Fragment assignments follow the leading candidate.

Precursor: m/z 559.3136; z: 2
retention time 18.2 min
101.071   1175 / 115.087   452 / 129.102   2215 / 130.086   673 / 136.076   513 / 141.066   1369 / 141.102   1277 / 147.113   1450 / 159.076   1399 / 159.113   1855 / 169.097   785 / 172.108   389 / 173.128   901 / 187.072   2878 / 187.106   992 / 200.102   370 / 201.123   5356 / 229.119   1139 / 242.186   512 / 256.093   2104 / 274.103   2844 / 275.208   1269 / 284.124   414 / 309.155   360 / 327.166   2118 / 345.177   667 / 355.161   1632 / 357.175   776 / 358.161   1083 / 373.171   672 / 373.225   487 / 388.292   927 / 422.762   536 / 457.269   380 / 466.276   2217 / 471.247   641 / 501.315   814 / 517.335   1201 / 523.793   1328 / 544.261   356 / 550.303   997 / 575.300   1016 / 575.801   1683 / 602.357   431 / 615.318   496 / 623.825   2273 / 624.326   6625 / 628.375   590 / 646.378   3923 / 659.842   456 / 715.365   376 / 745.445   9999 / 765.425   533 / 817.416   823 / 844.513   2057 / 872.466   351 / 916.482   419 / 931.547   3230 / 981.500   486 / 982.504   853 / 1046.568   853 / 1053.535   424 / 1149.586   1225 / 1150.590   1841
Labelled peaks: 745.445: y6 | 201.123: int VE-CO | 646.378: y5 | 931.547: y8 | 187.072: b2 | 274.103: b3 | 466.276: y8++ | 129.102: y1-H2O | 256.093: b3-H2O | 844.513: y7 | 159.113: int SV-CO | 355.161: b4-H2O | 147.113: y1 | 159.076: a2 | 523.793: y9++ | 275.208: y2 | 517.335: y4 | 229.119: int VE | 358.161: int VEE | 550.303: p-H2O++ | 187.106: int SV | 388.292: y3 | 1046.568: y9 | 169.097: int SV-H2O | 130.086: y1-NH3 | 373.171: b4 | 345.177: a4 | 471.247: int VEEL | 422.762: y7++ | 242.186: int LK | 373.225: y6++ | 457.269: y8-H2O++
Match: ADSVVEELKK, very likely, 90%
PTMs: none | Elemental formula: C48H84N12O18 | Calculated monoisotopic mass: 1116.6027 Da | Precursor error: +8.9 ppm | Matched intensity: 64% | Precursor neutral mass: 1116.613 Da

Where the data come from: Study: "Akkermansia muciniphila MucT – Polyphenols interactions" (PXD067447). Sampled organism(s): Akkermansia muciniphila ATCC BAA-835. Recorded for this sample: strain: MucT (ATCC BAA-835); material: cells; medium: basal medium; treatment: vehicle control; time: 12 h. enzyme=trypsin. Spectra were acquired by HCD fragmentation; the instrument was Orbitrap Exploris 480.